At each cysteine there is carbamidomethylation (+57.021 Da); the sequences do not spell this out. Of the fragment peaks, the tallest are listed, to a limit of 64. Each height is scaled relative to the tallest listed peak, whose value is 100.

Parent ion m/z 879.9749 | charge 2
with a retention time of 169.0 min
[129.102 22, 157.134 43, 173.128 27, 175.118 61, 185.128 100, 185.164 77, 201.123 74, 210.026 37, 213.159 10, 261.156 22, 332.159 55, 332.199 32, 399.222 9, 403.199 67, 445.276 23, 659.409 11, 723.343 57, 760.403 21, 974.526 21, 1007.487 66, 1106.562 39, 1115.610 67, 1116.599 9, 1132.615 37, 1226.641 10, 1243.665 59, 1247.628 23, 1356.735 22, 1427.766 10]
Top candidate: SLMALQNDQVTLLANK - very high, 99%
Modified residues: none
Chemical formula: C75H131N21O25S
Intensity explained: 58%
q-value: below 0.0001
Protein: Acyl-homoserine lactone acylase QuiP (quiP, Q88NU6)
Neutral mass: 1757.935 Da
Stretches of unproven order: S1-L2, N7-V10, T11-L12, N15-K16
Fragment matches: y2 261.16, y3 332.20, y4 445.28, y6 659.41, y10 1115.61, y11 1243.67, y12 1356.74, b2 201.12, b3 332.16, b4 403.20, b13 1427.77, y1-H2O 129.10, y11-NH3 1226.64, a2 173.13, int AL-CO 157.13, int AL 185.13

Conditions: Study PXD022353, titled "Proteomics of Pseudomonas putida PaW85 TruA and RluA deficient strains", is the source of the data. Organism: Pseudomonas putida KT2440. Sample details: strain: PaW85 (KT2440 isogenic); material: whole cells; genotype: rluA deletion; medium: M9 glucose + casamino acids; time: mid-log phase. Protease for the digest: trypsin. Tandem mass spectra were obtained on LTQ Orbitrap XL.